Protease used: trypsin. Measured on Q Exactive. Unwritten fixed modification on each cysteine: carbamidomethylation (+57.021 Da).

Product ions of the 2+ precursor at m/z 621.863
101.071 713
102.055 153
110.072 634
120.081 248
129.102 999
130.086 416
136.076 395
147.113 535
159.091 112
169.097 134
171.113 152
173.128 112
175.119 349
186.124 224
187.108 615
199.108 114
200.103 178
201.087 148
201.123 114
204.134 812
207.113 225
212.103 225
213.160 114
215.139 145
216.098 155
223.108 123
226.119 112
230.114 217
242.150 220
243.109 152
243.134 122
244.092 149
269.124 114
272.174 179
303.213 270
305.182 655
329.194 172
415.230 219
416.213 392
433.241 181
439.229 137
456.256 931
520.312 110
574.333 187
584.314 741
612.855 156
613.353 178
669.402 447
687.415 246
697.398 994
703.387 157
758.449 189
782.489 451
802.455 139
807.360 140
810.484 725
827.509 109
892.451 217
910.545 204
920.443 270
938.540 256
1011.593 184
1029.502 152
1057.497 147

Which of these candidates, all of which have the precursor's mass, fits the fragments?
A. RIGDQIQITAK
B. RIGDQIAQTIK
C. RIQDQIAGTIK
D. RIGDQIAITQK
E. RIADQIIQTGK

E fits best. Matched b and y ions by option: 1 for A, 1 for B, 1 for C, 1 for D and 9 for E.

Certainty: almost certain, 99%
Matched peaks: 147.11 [y1]; 204.13 [y2]; 305.18 [y3]; 433.24 [y4]; 456.26 [b4]; 584.31 [b5]; 697.40 [b6]; 810.48 [b7]; 938.54 [b8]; 129.10 [y1-H2O]; 130.09 [y1-NH3]; 186.12 [y2-H2O]; 187.11 [y2-NH3]; 415.23 [y4-H2O]; 416.21 [y4-NH3]; 439.23 [b4-NH3]; 669.40 [a6]; 782.49 [a7]; 910.55 [a8]; 612.86 [prec-H2O++]; 613.35 [prec-NH3++]; 212.10 [internal-QT-H2O]; 216.10 [internal-DQ-CO]; 230.11 [internal-QT]; 242.15 [internal-QI]; 244.09 [internal-DQ]; 101.07 [imm Q]